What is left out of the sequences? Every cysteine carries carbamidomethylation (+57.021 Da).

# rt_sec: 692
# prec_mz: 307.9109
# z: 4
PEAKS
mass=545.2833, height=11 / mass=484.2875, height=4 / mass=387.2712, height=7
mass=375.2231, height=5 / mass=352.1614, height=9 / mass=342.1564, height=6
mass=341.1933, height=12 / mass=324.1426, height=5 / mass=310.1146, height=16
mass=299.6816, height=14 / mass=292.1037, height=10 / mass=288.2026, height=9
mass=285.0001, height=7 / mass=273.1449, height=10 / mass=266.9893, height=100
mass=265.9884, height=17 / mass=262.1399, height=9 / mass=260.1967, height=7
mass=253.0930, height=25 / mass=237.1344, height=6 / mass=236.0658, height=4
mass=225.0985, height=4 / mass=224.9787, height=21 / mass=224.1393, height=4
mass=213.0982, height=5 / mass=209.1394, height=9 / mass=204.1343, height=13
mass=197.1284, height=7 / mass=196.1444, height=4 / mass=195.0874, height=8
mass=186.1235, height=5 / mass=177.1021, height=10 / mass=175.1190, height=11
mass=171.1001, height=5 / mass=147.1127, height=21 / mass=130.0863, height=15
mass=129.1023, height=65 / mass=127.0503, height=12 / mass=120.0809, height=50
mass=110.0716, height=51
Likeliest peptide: GDHVFKGFHGK
Match confidence: secure, 99%
Next best: none
Monoisotopic mass: 1227.6149 Da
Precursor error: -0.3 ppm
Matched intensity: 49%
Cleavages seen: 5 of 10
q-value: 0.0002
Species: Salmo salar
Stretches of unproven order: G1-H3, V4-K6, G7-F8
Matched peaks: 110.0716 (imm. H); 120.0809 (imm. F); 129.1023 (y1-H2O); 130.0863 (y1-NH3); 147.1127 (y1); 171.1001 (y3²⁺); 186.1235 (y2-H2O); 204.1343 (y2); 273.1449 (y5²⁺); 292.1037 (b3-H2O); 310.1146 (b3); 341.1933 (y3); 342.1564 (int. GFH); 352.1614 (int. DHV); 545.2833 (y5)

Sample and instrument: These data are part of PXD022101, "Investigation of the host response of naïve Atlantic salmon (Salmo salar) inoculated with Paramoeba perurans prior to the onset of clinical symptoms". Sample source (organism): Salmo salar. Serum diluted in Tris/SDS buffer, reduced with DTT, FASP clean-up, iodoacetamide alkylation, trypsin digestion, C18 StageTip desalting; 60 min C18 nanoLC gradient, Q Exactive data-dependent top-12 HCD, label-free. Experimental condition: material: blood serum. The proteins underwent trypsin digestion. Measured on Q Exactive (HCD).